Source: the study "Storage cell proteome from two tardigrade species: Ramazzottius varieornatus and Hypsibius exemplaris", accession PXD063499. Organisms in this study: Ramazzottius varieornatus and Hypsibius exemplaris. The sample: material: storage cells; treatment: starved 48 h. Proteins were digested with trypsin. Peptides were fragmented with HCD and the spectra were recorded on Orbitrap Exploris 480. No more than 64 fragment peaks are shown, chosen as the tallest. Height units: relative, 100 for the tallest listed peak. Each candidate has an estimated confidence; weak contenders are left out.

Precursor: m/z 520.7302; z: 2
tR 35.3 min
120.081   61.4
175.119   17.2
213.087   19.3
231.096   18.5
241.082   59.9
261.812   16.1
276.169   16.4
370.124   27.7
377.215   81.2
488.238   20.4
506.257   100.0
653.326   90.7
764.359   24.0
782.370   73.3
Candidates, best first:
- EEEFETTR	99%
Modifications: none; Molecular formula: C43H65N11O19; Calculated mass: 1039.4458 Da; Mass error: +0.0 ppm; Explained intensity: 91%; Backbone bonds with an ion: 6 of 7; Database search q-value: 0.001; Precursor neutral mass: 1039.446 Da; Order taken from the database: none
Fragment assignments: 120.081 = Imm-F; 175.119 = y1; 231.096 = a2; 241.082 = b2-H2O; 276.169 = y2; 370.124 = b3-H2O; 377.215 = y3; 506.257 = y4; 653.326 = y5; 764.359 = y6-H2O; 782.370 = y6